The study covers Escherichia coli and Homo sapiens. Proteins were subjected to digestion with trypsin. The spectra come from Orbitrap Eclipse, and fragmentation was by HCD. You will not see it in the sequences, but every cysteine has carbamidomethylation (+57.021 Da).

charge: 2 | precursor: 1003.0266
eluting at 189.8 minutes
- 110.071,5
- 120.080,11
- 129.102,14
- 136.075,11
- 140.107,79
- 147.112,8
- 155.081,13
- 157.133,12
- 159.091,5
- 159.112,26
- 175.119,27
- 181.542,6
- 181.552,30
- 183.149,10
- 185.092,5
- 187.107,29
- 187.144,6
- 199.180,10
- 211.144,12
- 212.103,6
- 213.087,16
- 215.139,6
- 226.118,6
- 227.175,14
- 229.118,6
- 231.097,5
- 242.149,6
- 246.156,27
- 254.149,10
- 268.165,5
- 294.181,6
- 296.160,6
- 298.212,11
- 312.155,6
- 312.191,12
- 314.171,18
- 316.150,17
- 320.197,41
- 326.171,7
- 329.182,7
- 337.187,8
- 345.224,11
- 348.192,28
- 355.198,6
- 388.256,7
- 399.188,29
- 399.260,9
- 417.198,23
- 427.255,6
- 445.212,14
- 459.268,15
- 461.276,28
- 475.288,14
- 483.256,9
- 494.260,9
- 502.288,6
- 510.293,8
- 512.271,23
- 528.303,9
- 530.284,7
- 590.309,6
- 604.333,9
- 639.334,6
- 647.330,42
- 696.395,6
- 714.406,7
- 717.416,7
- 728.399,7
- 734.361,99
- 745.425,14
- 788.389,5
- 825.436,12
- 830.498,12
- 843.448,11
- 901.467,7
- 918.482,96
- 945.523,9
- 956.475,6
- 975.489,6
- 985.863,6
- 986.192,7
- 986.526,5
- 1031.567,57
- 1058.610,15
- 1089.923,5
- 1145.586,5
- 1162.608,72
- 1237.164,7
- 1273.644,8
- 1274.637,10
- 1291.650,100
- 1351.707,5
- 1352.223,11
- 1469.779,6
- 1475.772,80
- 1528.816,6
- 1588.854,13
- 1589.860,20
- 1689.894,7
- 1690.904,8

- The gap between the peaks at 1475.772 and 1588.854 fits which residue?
  It works out to 113.082, which fits leucine or isoleucine (L/I) (residue mass 113.084).

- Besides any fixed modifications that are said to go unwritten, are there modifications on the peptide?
  Yes, it carries propionylation on K6 and propionylation on K10.

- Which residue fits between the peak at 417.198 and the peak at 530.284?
  The interval measures 113.086 and matches leucine or isoleucine (L/I), residue mass 113.084.

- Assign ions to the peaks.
  175.119: y1 +R
246.156: y2 +A
345.224: y3 +V
459.268: y4 +N
590.309: y5 +M
647.330: y6 +G
734.361: y7 +S
918.482: y8 +K[+56.0262]
1031.567: y9 +I
1162.608: y10 +M
1291.650: y11 +E
1475.772: y12 +K[+56.0262]
1588.854: y13 +L
1689.894: y14 +T
187.107: b2 +SV
316.150: b3 +E
417.198: b4 +T
530.284: b5 +L
714.406: b6 +K[+56.0262]
843.448: b7 +E
1145.586: y10-NH3
1273.644: y11-H2O
399.188: b4-H2O
512.271: b5-H2O
696.395: b6-H2O
825.436: b7-H2O
956.475: b8-H2O
159.112: a2
502.288: a5
187.144: internal TL-CO
213.087: internal ET-H2O
215.139: internal TL
229.118: internal VE
231.097: internal ET
296.160: internal K[+56.0262]E-H2O
298.212: internal LK[+56.0262]
314.171: internal K[+56.0262]E
329.182: internal K[+56.0262]SG
399.260: internal TLK[+56.0262]
427.255: internal LK[+56.0262]E
445.212: internal K[+56.0262]EM
528.303: internal ETLK[+56.0262]
1274.637: y11-H2O M+1
1589.860: y13 M+1
1690.904: y14 M+1

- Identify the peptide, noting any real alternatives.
  SVETLK[+56.0262]EMIK[+56.0262]SGMNVAR, 0.90

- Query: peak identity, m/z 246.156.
  The annotation at m/z 246.156 is y2, which stands for the last 2 residues (AR), charge 1+.

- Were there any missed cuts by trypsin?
  Missed sites: 0.

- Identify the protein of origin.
  Pyruvate kinase PKM (PKM, P14618, Homo sapiens), residues 57 to 73.

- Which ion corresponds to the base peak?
  You are looking at y11 at m/z 1291.650, which corresponds to the last 11 residues (EMIKSGMNVAR), charge 1+.